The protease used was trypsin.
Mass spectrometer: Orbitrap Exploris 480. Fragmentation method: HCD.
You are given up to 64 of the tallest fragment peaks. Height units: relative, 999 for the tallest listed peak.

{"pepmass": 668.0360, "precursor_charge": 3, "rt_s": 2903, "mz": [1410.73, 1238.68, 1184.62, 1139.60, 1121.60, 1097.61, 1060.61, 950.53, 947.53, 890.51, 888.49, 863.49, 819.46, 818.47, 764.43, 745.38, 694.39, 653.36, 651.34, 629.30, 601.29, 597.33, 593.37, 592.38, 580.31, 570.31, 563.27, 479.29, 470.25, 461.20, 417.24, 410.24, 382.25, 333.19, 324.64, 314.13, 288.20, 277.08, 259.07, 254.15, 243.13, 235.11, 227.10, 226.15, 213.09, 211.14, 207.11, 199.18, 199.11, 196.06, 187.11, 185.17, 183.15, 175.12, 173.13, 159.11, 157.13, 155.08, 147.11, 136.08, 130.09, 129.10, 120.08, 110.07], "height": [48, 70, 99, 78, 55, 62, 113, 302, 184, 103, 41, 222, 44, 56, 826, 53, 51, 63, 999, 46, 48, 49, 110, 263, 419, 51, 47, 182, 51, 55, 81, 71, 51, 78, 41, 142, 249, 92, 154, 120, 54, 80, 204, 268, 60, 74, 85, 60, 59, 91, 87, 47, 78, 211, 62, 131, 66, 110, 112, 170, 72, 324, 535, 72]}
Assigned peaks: 175.12 -> y1 | 288.20 -> y2 | 417.24 -> y3 | 580.31 -> y4 | 651.34 -> y5 | 764.43 -> y6 | 863.49 -> y7 | 950.53 -> y8 | 1097.61 -> y9 | 1184.62 -> y10 | 1410.73 -> y12 | 211.14 -> b2 | 592.38 -> b6 | 818.47 -> b8 | 1139.60 -> b11 | 570.31 -> b11^2+ | 1238.68 -> b12 | 563.27 -> y4-NH3 | 888.49 -> b9-NH3 | 1121.60 -> b11-H2O | 183.15 -> a2 | 155.08 -> int(PG) | 159.11 -> int(SV-CO) | 187.11 -> int(SV) | 199.11 -> int(PE-CO) | 207.11 -> int(SF-CO) | 226.15 -> int(PK) | 227.10 -> int(PE) | 235.11 -> int(SF) | 243.13 -> int(EL) | 254.15 -> int(PGV) | 314.13 -> int(PES) | 382.25 -> int(KPGV) | 461.20 -> int(PESF) | 479.29 -> int(PKPGV) | 120.08 -> immonium F | 136.08 -> immonium Y
Likeliest peptide: LPKPGVPESFSVLAYELR
Assignment confidence: 99%
Alternative assignments: none close
Mods: none; Elemental formula: C94H148N22O26; Theoretical neutral mass: 2001.0935 Da; Precursor error: -3.7 ppm; Cleavages seen: 12 of 17; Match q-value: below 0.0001
Probably mixed in: EM(ox)LGPVTFIWK (2+, m/z 668.85): 147.11 -> y1 | 277.08 -> b2 | 333.19 -> y2 | 694.39 -> y5 | 890.51 -> y7 | 947.53 -> y8 | 1060.61 -> y9